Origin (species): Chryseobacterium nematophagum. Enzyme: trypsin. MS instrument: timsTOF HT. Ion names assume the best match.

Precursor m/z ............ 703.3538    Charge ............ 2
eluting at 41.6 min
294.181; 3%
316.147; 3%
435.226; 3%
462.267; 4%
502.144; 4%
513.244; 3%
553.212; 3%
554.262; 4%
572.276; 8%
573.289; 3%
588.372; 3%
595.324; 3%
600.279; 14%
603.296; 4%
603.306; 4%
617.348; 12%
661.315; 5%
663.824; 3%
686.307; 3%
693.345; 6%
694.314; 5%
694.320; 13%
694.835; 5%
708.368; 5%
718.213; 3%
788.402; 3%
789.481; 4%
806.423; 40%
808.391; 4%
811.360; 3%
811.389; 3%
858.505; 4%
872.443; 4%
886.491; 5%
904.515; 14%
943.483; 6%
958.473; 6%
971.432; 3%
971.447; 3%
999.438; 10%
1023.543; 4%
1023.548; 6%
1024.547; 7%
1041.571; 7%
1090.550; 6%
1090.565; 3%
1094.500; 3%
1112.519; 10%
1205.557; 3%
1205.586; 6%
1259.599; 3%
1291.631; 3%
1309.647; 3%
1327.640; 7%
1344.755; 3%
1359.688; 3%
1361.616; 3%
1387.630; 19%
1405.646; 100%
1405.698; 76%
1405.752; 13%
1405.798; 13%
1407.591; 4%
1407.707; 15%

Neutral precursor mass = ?
1404.693 Da, found by subtracting 1.00728 from the m/z and multiplying the difference by 2.

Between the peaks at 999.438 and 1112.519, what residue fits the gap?
The observed gap, 113.081, agrees with the residue mass of leucine or isoleucine (L/I), 113.084.

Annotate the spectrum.
| m/z | ion |
|---|---|
| 294.181 | y2 +FK |
| 595.324 | y5 +GMI |
| 806.423 | y7 +PN |
| 943.483 | y8 +H |
| 1090.550 | y9 +F |
| 1205.586 | y10 +D |
| 603.296 | y10 2+ |
| 316.147 | b3 +SLD |
| 600.279 | b5 +FH |
| 999.438 | b9 |
| 1112.519 | b10 +I |
| 1259.599 | b11 +F |
| 1094.500 | b10-H2O |
| 971.447 | a9 |
| 694.835 | p-NH3 2+ |
| 1405.698 | p |
| 513.244 | int(LDFH) |

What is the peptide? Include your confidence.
{"SLDFHPNGMIFK": "almost certain, 99%"}

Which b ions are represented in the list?
b3, b5, b9, b10 and b11.

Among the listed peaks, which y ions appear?
y2, y5, y7, y8, y9 and y10.

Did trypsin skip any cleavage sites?
Count: 0.